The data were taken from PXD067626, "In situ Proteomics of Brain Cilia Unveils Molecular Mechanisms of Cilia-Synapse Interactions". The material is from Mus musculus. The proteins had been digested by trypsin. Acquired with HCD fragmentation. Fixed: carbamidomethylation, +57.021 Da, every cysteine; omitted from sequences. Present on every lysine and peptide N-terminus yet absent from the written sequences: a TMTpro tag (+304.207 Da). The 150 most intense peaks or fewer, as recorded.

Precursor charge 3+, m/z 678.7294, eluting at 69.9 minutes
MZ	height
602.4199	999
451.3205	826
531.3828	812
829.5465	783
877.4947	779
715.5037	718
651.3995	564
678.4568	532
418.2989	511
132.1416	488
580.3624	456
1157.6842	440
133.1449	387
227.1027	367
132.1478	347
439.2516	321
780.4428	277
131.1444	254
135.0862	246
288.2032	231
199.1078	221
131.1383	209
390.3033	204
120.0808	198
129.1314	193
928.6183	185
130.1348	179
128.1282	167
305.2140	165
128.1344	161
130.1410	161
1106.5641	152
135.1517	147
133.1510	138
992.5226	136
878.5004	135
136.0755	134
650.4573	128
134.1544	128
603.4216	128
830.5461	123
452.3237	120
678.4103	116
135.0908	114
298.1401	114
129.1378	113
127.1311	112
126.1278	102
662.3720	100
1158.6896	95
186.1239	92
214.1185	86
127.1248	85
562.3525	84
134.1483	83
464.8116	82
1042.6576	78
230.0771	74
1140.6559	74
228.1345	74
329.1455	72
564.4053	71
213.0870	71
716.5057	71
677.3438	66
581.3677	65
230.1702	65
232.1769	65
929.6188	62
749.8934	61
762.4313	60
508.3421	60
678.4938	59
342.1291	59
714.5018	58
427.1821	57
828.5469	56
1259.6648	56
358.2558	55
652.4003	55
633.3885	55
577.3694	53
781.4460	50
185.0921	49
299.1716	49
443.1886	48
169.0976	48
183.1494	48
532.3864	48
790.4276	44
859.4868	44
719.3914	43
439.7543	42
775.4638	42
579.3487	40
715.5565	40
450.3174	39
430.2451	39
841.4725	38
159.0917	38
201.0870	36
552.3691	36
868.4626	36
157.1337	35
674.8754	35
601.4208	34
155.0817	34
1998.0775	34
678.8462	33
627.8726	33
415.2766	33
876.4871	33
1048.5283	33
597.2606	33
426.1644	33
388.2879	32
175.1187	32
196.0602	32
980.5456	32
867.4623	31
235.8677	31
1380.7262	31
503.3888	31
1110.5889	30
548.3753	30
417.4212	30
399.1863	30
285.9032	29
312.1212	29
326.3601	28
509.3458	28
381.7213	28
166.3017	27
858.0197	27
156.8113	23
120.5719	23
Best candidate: IIAINVNDPEAEK, confident, 99%
Modified residues: only the fixed ones
Elemental formula: C78[13C]14H154N18[15N]4O28
Theoretical neutral mass: 2033.1654 Da
Mass error: +0.5 ppm
Backbone bonds with an ion: 12 of 12
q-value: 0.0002
Neutral mass: 2033.166 Da
Order taken from the database: none
Peaks accounted for:
y1+: 451.3205
y2+: 580.3624
y3+: 651.3995
y4+: 780.4428
y5+: 877.4947
y5++: 439.2516
y6+: 992.5226
y7+: 1106.5641
b1+: 418.2989
b2+: 531.3828
b3+: 602.4199
b4+: 715.5037
b5+: 829.5465
b6+: 928.6183
b7+: 1042.6576
b8+: 1157.6842
y2-H2O+: 562.3525
y3-H2O+: 633.3885
y4-H2O+: 762.4313
y4-H2O++: 381.7213
y5-H2O+: 859.4868
y5-H2O++: 430.2451
b8-NH3+: 1140.6559
a1+: 390.3033
a2+: 503.3888
internal-DP-CO: 185.0921
internal-NV-CO: 186.1239
internal-PE-CO: 199.1078
internal-EA: 201.0870
internal-DP: 213.0870
internal-NV: 214.1185
internal-PE: 227.1027
internal-IN: 228.1345
internal-ND: 230.0771
internal-PEA: 298.1401
internal-AIN: 299.1716
internal-VND: 329.1455
internal-DPE: 342.1291
internal-PEAE: 427.1821
internal-NVND: 443.1886
whole tag: 305.2140
tag reporter: 126.1278
tag reporter: 127.1248
tag reporter: 127.1311
tag reporter: 128.1282
tag reporter: 128.1344
tag reporter: 129.1314
tag reporter: 129.1378
tag reporter: 130.1348
tag reporter: 130.1410
tag reporter: 131.1383
tag reporter: 131.1444
tag reporter: 132.1416
tag reporter: 132.1478
tag reporter: 133.1449
tag reporter: 133.1510
tag reporter: 134.1483
tag reporter: 134.1544
tag reporter: 135.1517
y5++ isotope: 439.7543
y1+ isotope: 452.3237
b2+ isotope: 532.3864
y2+ isotope: 581.3677
b3+ isotope: 603.4216
y3+ isotope: 652.4003
b4+ isotope: 716.5057
y4+ isotope: 781.4460
b5+ isotope: 830.5461
y5+ isotope: 878.5004
b6+ isotope: 929.6188
b8+ isotope: 1158.6896